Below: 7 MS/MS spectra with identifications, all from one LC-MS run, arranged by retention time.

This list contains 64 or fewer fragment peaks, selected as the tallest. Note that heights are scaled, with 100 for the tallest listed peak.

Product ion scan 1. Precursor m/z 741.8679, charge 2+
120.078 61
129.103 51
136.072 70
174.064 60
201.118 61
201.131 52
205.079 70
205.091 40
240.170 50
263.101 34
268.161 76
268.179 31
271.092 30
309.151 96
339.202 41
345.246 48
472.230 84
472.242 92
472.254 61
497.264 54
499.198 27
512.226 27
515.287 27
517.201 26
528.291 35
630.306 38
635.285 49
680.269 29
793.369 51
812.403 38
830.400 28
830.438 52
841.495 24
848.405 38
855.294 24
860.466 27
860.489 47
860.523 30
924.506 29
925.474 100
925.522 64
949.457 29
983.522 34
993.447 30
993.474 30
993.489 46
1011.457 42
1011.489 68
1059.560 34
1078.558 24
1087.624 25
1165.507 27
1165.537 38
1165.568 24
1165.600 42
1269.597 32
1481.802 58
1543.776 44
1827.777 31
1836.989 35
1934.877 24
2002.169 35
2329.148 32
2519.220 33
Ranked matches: {"TVLSGGTTMYPGIAD": 0.90}
Monoisotopic mass: 1481.7072 Da
Precursor error: +9.5 ppm
Matched intensity: 22%
Residues the ladder does not order: T1-V2, L3-G6, T7-M9, P11-G12, A14-D15
Fragment matches:
136.072	immonium Y
201.118	b2
205.079	y2
472.242	y5
497.264	b6-18
515.287	b6
635.285	y6
830.400	b9-18
848.405	b9
993.474	b10-18
1011.489	b10
1165.568	b12

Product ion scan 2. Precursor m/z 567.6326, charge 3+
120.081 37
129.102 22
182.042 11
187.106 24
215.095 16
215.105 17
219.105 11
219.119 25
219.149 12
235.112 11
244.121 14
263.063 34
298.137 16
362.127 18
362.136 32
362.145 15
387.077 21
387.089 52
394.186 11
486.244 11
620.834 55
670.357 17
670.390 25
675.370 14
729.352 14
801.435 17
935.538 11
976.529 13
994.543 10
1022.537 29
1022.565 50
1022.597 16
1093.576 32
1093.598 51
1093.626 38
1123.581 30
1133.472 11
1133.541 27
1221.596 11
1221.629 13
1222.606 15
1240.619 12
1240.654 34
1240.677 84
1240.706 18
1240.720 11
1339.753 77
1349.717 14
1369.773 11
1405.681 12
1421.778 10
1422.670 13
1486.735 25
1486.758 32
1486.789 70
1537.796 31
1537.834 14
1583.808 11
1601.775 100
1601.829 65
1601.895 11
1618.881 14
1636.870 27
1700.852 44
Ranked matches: {"VDM(+15.99)VFASFIRKASDV": 0.99}
Monoisotopic mass: 1699.8603 Da
Precursor error: +9.2 ppm
Matched intensity: 44%
Protein match: Pyruvate kinase PKM (PKM, P14618)
Residues the ladder does not order: F8-I9, R10-D14
Fragment matches:
120.081	immonium F
187.106	a2
215.105	b2
298.137	b3-64
362.136	b3
394.186	M(+15.99)VF internal
620.834	y11^2
670.357	y12^2
675.370	y6
801.435	y14^2
935.538	y8
1022.565	y9
1093.598	y10
1240.677	y11
1339.753	y12
1486.758	y13
1537.796	y14-64
1583.808	b14
1601.775	y14
1700.852	p

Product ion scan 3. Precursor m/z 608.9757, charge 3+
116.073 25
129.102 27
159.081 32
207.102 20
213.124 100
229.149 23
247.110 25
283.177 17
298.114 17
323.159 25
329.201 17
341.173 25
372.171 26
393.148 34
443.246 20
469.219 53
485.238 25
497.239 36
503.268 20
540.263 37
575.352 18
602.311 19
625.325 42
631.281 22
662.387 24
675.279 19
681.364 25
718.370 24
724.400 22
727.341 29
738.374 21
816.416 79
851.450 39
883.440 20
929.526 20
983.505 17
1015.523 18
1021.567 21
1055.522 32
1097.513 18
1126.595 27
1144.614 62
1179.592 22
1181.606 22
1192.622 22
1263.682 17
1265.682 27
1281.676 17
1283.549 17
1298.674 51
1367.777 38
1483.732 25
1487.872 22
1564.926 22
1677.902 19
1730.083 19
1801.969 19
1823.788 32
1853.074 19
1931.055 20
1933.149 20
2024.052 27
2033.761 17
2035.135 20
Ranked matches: {"LSLM(+15.99)HFAITNPGWQPP": 0.90}
Monoisotopic mass: 1823.9029 Da
Precursor error: +1.3 ppm
Matched intensity: 32%
Protein match: Autophagy-related protein 9A (ATG9A, Q7Z3C6)
Residues the ladder does not order: L1-A7, T9-N10, P11-G12
Fragment matches:
116.073	y1
213.124	y2
341.173	y3
372.171	GWQ internal
443.246	b4-18
469.219	PGWQ internal
681.364	y6
727.341	b6-18
816.416	b7
929.526	b8
1126.595	b10-18
1144.614	b10
1281.676	b12-17
1298.674	b12

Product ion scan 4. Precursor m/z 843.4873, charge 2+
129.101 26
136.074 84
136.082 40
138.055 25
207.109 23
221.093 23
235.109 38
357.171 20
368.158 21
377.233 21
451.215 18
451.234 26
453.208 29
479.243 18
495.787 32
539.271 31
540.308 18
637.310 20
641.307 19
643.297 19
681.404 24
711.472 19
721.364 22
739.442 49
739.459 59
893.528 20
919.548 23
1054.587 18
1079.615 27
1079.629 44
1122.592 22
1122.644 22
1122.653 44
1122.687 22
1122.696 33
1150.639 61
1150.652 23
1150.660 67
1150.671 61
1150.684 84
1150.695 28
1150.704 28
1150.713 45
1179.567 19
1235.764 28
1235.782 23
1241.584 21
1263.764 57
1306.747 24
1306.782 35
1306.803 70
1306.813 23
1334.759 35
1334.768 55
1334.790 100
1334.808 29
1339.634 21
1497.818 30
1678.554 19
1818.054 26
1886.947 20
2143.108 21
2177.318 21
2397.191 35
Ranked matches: {"LRIINEPTAAAIAYGL": 0.90}
Monoisotopic mass: 1684.9512 Da
Precursor error: +5.2 ppm
Matched intensity: 28%
Residues the ladder does not order: L1-E6, P7-A10, G15-L16
Fragment matches:
136.074	immonium Y
357.171	INE internal
495.787	b9-18^2
540.308	b10^2
739.442	b6
919.548	b8-18
1079.615	b10
1122.653	a11
1150.660	b11
1263.764	b12
1306.782	a13
1334.790	b13
1497.818	b14

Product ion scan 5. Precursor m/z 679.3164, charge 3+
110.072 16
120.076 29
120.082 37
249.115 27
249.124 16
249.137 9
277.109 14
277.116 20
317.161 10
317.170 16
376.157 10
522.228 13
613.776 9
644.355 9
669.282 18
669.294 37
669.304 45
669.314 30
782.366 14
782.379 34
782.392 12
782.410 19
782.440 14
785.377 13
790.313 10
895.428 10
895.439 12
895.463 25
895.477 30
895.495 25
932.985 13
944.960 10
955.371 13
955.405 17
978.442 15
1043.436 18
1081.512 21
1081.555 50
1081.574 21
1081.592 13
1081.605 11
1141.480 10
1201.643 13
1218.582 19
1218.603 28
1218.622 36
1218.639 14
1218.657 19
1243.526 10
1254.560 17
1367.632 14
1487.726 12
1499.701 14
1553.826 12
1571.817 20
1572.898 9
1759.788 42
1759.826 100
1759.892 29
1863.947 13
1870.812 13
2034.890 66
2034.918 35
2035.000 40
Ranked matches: {"FESWMHHWLLFEMSR": 0.99}
Monoisotopic mass: 2034.9233 Da
Precursor error: +2.0 ppm
Matched intensity: 35%
Protein match: HLA class II histocompatibility antigen gamma chain (CD74, P04233)
Residues the ladder does not order: S3-H6, E12-R15
Fragment matches:
110.072	immonium H
120.082	immonium F
249.124	a2
277.116	b2
376.157	y3-17
522.228	y4
669.304	y5
669.314	y10-18^2
782.392	y6
895.477	y7
944.960	y14^2
955.371	b7
1081.555	y8
1141.480	b8
1218.603	y9
1254.560	b9
1367.632	b10
1759.826	y13
1870.812	y14-18

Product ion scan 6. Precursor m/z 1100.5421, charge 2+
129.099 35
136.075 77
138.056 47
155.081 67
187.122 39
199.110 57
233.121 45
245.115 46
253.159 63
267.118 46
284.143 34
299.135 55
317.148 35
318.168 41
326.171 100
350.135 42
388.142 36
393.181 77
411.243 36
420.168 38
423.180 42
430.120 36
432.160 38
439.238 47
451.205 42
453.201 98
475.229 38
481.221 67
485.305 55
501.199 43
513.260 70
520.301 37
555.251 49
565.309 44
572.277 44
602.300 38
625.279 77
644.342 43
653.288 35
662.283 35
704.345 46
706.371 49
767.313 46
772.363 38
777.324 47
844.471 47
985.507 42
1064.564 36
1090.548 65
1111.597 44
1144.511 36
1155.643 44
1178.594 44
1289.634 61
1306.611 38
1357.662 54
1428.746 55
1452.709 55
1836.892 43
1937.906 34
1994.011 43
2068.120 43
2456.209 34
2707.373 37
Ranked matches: {"GPIPEVLKNYMDAQYYGEI": 0.90}
Monoisotopic mass: 2199.0558 Da
Precursor error: +6.3 ppm
Matched intensity: 16%
Protein match: Cathepsin D (CTSD, P07339)
Residues the ladder does not order: G1-P2, I3-Y10, M11-D12, Q14-Y15, G17-I19
Fragment matches:
136.075	immonium Y
155.081	b2
318.168	y3
481.221	y4
706.371	b13-17^2
772.363	y6
1111.597	b10
1357.662	b12
1428.746	b13

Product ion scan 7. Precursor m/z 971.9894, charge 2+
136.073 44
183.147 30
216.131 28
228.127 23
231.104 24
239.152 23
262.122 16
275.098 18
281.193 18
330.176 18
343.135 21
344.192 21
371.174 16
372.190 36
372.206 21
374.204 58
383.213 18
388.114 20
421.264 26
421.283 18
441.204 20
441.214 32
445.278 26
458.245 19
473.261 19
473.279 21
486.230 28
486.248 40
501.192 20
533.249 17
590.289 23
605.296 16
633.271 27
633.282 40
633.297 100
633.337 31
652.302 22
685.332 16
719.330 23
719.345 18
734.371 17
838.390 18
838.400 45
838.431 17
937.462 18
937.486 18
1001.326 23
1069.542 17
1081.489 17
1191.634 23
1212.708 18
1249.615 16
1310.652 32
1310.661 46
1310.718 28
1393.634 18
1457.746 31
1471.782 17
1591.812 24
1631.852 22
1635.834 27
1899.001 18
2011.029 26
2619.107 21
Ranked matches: {"(-17.03)-QFINFPIYVWSSKTET": 0.90}
Monoisotopic mass: 1941.9513 Da
Precursor error: +6.7 ppm
Matched intensity: 31%
Protein match: Endoplasmin (HSP90B1, P14625)
Residues the ladder does not order: Q1-I3, P6-Y8, S11-T16
Fragment matches:
136.073	immonium Y
231.104	a2
344.192	a3
372.190	b3
374.204	PIY internal
458.245	a4
473.279	PIYV internal
486.230	b4
605.296	a5
633.297	b5
652.302	y6
838.390	y7
937.462	y8
1310.661	y11
1457.746	y12

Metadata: Organism: Homo sapiens. Experimental condition: run type: fraction series; strain: IHW09013; material: HLA-homozygous B lymphoblastoid cells; medium: RPMI with 15% fetal bovine serum and sodium pyruvate; extract: HLA-DQ-bound peptides (SPVL3 antibody affinity eluate); fraction: RP-HPLC fraction 26. Enzyme: none (no digestion step). Measured on TripleTOF 5600.